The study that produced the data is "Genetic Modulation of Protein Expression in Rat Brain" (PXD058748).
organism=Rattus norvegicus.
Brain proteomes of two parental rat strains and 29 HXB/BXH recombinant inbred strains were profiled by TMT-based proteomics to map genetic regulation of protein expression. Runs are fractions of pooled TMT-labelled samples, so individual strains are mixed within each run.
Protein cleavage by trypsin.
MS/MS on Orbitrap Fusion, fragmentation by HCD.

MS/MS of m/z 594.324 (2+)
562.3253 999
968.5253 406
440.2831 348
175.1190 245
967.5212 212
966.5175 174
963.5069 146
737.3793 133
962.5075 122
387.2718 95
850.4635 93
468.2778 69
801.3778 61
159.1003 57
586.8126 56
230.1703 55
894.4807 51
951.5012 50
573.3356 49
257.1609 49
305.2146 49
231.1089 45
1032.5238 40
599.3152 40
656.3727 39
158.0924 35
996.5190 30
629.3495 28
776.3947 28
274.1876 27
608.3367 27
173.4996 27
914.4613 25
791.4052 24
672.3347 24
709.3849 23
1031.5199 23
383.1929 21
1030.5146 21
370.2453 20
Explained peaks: 158.0924 is y1-NH3 | 175.1190 is y1 | 257.1609 is y2-NH3 | 274.1876 is y2 | 305.2146 is tag ion | 370.2453 is y3-NH3 | 387.2718 is y3 | 440.2831 is a1 | 468.2778 is b1 | 562.3253 is parent-CH4SO 2+ | 573.3356 is y5 | 608.3367 is b3-CH4SO | 656.3727 is y6-CH4SO | 672.3347 is b3 | 737.3793 is b4-CH4SO | 801.3778 is b4 | 850.4635 is b5-CH4SO | 914.4613 is b5
Candidates:
- (tmtpro)-YM(ox)GELVR (99%)
Bonds covered: 6 of 6
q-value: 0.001
Measured neutral mass: 1186.633 Da
Residues whose order the peaks leave open: none